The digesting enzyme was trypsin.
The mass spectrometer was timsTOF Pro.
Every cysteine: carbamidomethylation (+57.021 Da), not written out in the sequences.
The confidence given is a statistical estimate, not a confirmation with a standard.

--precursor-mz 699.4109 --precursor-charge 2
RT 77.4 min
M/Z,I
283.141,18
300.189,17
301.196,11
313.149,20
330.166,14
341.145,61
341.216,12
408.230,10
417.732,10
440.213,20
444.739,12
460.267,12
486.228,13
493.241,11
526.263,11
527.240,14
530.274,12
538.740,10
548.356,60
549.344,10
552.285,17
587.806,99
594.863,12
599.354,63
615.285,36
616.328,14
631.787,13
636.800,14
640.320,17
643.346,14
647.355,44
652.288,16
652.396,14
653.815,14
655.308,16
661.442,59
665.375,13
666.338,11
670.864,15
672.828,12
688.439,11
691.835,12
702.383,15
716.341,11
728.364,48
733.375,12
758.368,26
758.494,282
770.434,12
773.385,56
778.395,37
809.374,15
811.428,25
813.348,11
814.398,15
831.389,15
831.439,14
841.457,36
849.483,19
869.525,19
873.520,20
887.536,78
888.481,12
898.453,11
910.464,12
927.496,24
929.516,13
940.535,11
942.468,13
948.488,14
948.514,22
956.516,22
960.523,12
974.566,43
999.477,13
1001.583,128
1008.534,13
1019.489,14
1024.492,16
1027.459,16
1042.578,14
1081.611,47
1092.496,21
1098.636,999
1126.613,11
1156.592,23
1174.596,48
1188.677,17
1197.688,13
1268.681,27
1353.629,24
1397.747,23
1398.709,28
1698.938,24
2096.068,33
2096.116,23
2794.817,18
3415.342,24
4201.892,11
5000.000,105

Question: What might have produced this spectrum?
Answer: SIVPNEPILFIR
How sure: 0.99

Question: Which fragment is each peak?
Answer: 300.189 = b3; 341.145 = int PNE; 440.213 = int VPNE; 548.356 = y4; 599.354 = y10(2+); 640.320 = b6; 661.442 = y5; 758.494 = y6; 869.525 = y7-H2O; 887.536 = y7; 1001.583 = y8; 1081.611 = y9-NH3; 1098.636 = y9; 1197.688 = y10

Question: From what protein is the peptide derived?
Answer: Dual serine/threonine and tyrosine protein kinase (EDS130_LOCUS19041, A0A814MNZ5, Adineta ricciae), residues 269 to 280; number of other genes with the same peptide: 2.